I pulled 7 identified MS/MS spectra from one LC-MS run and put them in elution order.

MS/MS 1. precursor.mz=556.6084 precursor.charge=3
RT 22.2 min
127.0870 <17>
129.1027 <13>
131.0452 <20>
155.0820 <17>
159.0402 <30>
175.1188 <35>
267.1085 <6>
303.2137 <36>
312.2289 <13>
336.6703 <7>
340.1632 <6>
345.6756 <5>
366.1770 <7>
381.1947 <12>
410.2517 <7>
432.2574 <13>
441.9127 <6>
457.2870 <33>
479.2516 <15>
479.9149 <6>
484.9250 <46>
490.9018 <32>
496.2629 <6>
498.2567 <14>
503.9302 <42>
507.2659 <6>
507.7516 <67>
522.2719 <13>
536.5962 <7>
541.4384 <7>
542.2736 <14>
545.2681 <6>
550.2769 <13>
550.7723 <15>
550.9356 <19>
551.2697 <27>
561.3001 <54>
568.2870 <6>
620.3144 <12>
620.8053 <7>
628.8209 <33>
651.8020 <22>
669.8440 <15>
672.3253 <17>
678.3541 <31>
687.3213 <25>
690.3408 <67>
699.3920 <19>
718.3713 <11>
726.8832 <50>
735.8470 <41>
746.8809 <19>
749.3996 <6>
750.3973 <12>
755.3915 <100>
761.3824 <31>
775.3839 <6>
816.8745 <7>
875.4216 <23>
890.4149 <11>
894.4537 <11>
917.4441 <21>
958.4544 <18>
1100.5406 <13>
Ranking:
1. [Carbamyl]-DGPVRPQNAEEEKR	99%
PTMs: carbamylation on the N-terminus | Molecular formula: C67H110N24O26 | Precursor neutral mass: 1666.803 Da | Residues the ladder does not order: P6-Q7
Peaks accounted for: 175.1188: y1, 303.2137: y2, 432.2574: y3, 561.3001: y4, 690.3408: y5, 345.6756: y5(2+), 761.3824: y6, 381.1947: y6(2+), 875.4216: y7, 1100.5406: y9, 550.7723: y9(2+), 628.8209: y10(2+), 678.3541: y11(2+), 726.8832: y12(2+), 484.9250: y12(3+), 755.3915: y13(2+), 503.9302: y13(3+), 159.0402: b1, 568.2870: b5, 672.3253: y5-18, 336.6703: y5-18(2+), 620.3144: y10-17(2+), 669.8440: y11-17(2+), 718.3713: y12-17(2+), 746.8809: y13-17(2+), 550.2769: b5-18, 775.3839: b7-18, 890.4149: b8-17, 131.0452: a1, 550.9356: parent-17(3+), 127.0870: internal-GP-28, 155.0820: internal-GP, 340.1632: internal-PQN, 410.2517: internal-GPVR, 496.2629: internal-RPQN, 551.2697: parent-17(3+) isotope

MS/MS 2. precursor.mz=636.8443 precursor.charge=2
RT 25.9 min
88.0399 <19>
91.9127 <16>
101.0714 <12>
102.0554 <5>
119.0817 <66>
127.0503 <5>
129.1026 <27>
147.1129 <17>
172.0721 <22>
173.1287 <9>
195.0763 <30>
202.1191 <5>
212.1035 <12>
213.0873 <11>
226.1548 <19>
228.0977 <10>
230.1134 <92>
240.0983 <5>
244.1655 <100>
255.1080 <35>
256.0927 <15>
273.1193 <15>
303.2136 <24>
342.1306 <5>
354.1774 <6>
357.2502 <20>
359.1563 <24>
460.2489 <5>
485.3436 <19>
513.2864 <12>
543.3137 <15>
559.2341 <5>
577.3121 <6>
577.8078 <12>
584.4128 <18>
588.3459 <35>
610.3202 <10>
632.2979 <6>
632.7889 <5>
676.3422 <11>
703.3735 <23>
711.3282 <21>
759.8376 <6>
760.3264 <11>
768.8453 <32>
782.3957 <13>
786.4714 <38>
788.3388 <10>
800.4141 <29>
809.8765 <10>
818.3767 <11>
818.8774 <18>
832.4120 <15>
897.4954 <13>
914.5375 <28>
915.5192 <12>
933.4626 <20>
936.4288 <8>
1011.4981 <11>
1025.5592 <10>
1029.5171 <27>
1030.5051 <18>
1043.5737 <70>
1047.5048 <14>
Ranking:
1. TQEQSDVKLPK	99%
PTMs: none | Molecular formula: C54H93N15O20 | Precursor neutral mass: 1271.674 Da | Residues the ladder does not order: T1-Q2, S5-D6
Peaks accounted for: 147.1129: y1, 244.1655: y2, 357.2502: y3, 485.3436: y4, 584.4128: y5, 786.4714: y7, 914.5375: y8, 1043.5737: y9, 230.1134: b2, 359.1563: b3, 788.3388: b7, 1029.5171: b9, 129.1026: y1-18, 226.1548: y2-18, 897.4954: y8-17, 1025.5592: y9-18, 513.2864: y9-18(2+), 577.3121: y10-18(2+), 577.8078: y10-17(2+), 212.1035: b2-18, 213.0873: b2-17, 342.1306: b3-17, 202.1191: a2, 88.0399: immonium D, 101.0714: immonium Q, 102.0554: immonium E

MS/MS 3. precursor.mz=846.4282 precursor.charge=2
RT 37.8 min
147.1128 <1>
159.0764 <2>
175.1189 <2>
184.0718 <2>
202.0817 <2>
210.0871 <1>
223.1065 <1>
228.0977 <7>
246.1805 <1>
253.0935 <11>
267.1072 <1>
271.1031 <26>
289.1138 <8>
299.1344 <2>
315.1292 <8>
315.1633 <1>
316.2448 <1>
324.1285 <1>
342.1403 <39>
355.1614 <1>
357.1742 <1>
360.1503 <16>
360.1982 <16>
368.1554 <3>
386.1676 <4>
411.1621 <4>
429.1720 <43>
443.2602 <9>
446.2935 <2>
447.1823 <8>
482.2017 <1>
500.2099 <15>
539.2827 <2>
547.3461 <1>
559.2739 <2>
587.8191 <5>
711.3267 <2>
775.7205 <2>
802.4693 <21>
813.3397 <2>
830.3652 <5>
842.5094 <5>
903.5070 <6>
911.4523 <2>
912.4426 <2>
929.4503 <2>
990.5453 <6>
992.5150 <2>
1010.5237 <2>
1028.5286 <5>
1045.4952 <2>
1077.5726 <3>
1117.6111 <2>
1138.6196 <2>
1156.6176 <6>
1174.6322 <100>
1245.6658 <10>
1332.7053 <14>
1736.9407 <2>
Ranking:
1. [Carbamyl]-ASSASAPSSTPTGTTVVK	99%
PTMs: carbamylation on the N-terminus | Molecular formula: C69H118N20O29 | Precursor neutral mass: 1690.842 Da | Residues the ladder does not order: A1-S2, P11-G13, T15-V16
Peaks accounted for: 147.1128: y1, 246.1805: y2, 446.2935: y4, 547.3461: y5, 802.4693: y8, 903.5070: y9, 990.5453: y10, 1077.5726: y11, 1174.6322: y12, 587.8191: y12(2+), 1245.6658: y13, 1332.7053: y14, 202.0817: b2, 289.1138: b3, 360.1503: b4, 447.1823: b5, 443.2602: y9-18(2+), 1156.6176: y12-18, 184.0718: b2-18, 271.1031: b3-18, 342.1403: b4-18, 429.1720: b5-18, 500.2099: b6-18, 159.0764: internal-SA, 357.1742: internal-TPTG

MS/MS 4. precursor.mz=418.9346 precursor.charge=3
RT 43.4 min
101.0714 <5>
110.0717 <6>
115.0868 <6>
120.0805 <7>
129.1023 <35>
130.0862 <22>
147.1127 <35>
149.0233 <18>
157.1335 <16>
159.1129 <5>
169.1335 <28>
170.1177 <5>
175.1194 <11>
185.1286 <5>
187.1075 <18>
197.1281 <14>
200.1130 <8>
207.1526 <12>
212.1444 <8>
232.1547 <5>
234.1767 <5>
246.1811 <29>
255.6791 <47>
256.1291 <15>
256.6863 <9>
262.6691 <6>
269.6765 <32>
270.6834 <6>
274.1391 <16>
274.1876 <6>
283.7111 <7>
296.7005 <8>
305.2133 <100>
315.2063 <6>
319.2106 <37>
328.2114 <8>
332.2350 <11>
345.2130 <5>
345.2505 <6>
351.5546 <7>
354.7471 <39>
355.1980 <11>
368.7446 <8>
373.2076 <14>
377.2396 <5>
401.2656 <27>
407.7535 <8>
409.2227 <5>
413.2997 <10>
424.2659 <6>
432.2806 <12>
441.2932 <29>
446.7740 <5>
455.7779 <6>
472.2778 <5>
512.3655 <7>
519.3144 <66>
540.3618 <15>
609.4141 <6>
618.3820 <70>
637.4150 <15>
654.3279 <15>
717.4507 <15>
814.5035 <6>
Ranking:
1. [Carbamyl]-RKLPVVSSVVK	99%
PTMs: carbamylation on the N-terminus | Molecular formula: C56H103N17O15 | Precursor neutral mass: 1253.782 Da | Residues the ladder does not order: none
Peaks accounted for: 147.1127: y1, 246.1811: y2, 345.2505: y3, 432.2806: y4, 519.3144: y5, 618.3820: y6, 717.4507: y7, 814.5035: y8, 407.7535: y8(2+), 200.1130: b1, 328.2114: b2, 441.2932: b3, 269.6765: b4(2+), 637.4150: b5, 319.2106: b5(2+), 368.7446: b6(2+), 455.7779: b8(2+), 129.1023: y1-18, 130.0862: y1-17, 424.2659: b3-17, 212.1444: b3-18(2+), 446.7740: b8-18(2+), 413.2997: a3, 159.1129: internal-VS-28, 169.1335: internal-PV-28, 187.1075: internal-VS, 197.1281: internal-PV, 256.1291: internal-VSS-18, 274.1391: internal-VSS, 373.2076: internal-VVSS

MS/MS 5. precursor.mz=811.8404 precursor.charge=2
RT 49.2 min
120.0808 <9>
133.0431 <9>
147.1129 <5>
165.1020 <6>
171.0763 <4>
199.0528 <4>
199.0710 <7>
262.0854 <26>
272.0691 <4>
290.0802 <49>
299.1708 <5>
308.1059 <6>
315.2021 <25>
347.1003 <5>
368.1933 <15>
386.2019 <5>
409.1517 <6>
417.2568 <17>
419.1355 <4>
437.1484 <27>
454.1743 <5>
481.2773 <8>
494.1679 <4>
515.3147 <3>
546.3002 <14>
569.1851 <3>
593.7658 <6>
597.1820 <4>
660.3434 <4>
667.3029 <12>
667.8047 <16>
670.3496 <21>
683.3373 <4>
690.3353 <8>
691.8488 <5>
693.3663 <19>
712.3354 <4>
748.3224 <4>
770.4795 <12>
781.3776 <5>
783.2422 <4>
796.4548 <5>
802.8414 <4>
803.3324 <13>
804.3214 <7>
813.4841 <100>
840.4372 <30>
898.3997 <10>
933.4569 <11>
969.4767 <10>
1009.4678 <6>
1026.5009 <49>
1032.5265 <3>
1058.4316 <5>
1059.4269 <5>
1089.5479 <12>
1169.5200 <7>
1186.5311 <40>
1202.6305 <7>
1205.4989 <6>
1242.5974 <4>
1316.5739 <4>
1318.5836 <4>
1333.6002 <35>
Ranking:
1. C[Carbamidomethyl]EFC[Carbamidomethyl]GEFFENRK	99%
PTMs: carbamidomethylation on C1 and carbamidomethylation on C4 | Molecular formula: C70H99N19O22S2 | Precursor neutral mass: 1621.666 Da | Residues the ladder does not order: C1-E2, N10-R11
Peaks accounted for: 147.1129: y1, 417.2568: y3, 546.3002: y4, 693.3663: y5, 840.4372: y6, 969.4767: y7, 1026.5009: y8, 1186.5311: y9, 593.7658: y9(2+), 1333.6002: y10, 667.3029: y10(2+), 290.0802: b2, 437.1484: b3, 597.1820: b4, 783.2422: b6, 1009.4678: y8-17, 1316.5739: y10-17, 272.0691: b2-18, 419.1355: b3-18, 133.0431: a1, 262.0854: a2, 409.1517: a3, 569.1851: a4, 802.8414: parent-18(2+), 803.3324: parent-17(2+), 308.1059: internal-FC[Carbamidomethyl], 347.1003: internal-C[Carbamidomethyl]GE, 494.1679: internal-EFC[Carbamidomethyl]G, 120.0808: immonium F, 667.8047: y10(2+) isotope

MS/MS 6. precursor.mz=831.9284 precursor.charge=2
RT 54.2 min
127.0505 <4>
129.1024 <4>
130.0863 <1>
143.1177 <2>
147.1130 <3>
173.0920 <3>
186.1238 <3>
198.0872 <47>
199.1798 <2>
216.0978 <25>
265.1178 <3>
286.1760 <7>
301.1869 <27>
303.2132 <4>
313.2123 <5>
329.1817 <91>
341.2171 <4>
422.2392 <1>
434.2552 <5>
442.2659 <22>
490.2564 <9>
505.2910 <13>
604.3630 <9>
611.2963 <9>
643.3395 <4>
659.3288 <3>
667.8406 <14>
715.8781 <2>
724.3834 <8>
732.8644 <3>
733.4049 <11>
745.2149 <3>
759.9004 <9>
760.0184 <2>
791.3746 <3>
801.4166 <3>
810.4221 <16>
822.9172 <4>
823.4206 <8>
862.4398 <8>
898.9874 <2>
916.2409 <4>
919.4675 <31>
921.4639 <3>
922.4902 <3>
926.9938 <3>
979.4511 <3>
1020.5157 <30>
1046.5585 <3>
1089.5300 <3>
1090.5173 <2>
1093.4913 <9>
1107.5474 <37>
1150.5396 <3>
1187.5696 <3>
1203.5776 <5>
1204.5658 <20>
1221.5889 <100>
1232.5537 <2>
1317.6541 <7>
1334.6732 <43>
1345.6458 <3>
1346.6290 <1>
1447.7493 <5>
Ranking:
1. [Carbamyl]-TALINSTGEEVAMRK	99%
PTMs: carbamylation on the N-terminus | Molecular formula: C68H119N21O25S | Precursor neutral mass: 1661.842 Da | Residues the ladder does not order: none
Peaks accounted for: 147.1130: y1, 303.2132: y2, 434.2552: y3, 505.2910: y4, 604.3630: y5, 733.4049: y6, 862.4398: y7, 919.4675: y8, 1020.5157: y9, 1107.5474: y10, 1221.5889: y11, 611.2963: y11(2+), 1334.6732: y12, 667.8406: y12(2+), 1447.7493: y13, 724.3834: y13(2+), 759.9004: y14(2+), 216.0978: b2, 329.1817: b3, 442.2659: b4, 643.3395: b6, 801.4166: b8, 129.1024: y1-18, 130.0863: y1-17, 1089.5300: y10-18, 1090.5173: y10-17, 1203.5776: y11-18, 1204.5658: y11-17, 1317.6541: y12-17, 659.3288: y12-17(2+), 198.0872: b2-18, 301.1869: a3, 822.9172: parent-18(2+), 823.4206: parent-17(2+), 341.2171: internal-LIN

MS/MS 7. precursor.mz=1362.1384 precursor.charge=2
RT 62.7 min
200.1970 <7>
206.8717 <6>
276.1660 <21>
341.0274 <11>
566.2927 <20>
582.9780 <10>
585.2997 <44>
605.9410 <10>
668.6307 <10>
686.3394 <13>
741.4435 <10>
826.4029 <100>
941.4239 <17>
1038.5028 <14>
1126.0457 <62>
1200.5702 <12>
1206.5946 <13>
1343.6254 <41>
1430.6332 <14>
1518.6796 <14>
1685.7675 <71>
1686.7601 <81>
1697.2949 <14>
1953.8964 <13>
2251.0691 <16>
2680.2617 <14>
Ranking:
1. GGPFNPGSGGPLPASSPASFDGPSPPDTR	90%
PTMs: none | Molecular formula: C119H175N33O41 | Precursor neutral mass: 2722.262 Da | Residues the ladder does not order: G1-N5, P6-L12, P13-A14, P17-F20, G22-S24, P25-D27, T28-R29
Peaks accounted for: 276.1660: y2, 585.2997: y5, 826.4029: y8, 941.4239: y9, 1343.6254: y13, 1430.6332: y14, 1685.7675: y17, 2251.0691: y24, 1126.0457: y24(2+), 1038.5028: b12, 1206.5946: b14, 1686.7601: y17 isotope

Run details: This sample is of Homo sapiens origin. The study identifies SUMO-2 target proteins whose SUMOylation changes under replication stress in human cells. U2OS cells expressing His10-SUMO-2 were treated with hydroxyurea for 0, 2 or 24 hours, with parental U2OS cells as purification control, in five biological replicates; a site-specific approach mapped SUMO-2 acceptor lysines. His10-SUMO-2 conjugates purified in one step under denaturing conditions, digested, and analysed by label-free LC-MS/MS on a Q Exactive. Enzymatic digestion was performed using trypsin. Fragmentation was carried out by HCD.